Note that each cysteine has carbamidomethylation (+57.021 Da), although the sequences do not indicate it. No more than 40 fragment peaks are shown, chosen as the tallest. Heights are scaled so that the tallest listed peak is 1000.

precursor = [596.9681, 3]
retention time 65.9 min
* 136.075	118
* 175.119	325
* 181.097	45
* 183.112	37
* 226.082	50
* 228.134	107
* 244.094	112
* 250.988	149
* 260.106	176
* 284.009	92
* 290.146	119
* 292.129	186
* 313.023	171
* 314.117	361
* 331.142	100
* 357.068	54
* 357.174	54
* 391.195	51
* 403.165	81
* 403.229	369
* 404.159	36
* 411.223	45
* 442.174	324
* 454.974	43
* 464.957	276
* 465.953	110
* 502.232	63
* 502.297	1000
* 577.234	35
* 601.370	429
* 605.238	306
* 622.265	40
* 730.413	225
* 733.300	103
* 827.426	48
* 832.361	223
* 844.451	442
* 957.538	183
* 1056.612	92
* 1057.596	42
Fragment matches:
y1 175.119
y2 290.146
y3 403.229
y4 502.297
y5 601.370
y6 730.413
y7 844.451
y8 957.538
y9 1056.612
b3 314.117
b4 442.174
b5 605.238
b6 733.300
b7 832.361
y7-17 827.426
int(NE-18) 226.082
int(QV) 228.134
int(NE) 244.094
int(MQ) 260.106
int(QY) 292.129
int(AMQ) 331.142
int(LNE) 357.174
int(YQV) 391.195
imm(Y) 136.075
Peptide call: [-17.0265]-QAMQYQVLNEVVIDR
Estimated confidence: near certain
Other possibilities: none
Error: -2.9 ppm | Intensity explained: 81% | Source protein: NAD kinase (NADK, O95544) | Location: 276-290

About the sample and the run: Sample origin: Homo sapiens. The proteins underwent trypsin digestion. Fragmentation used: HCD.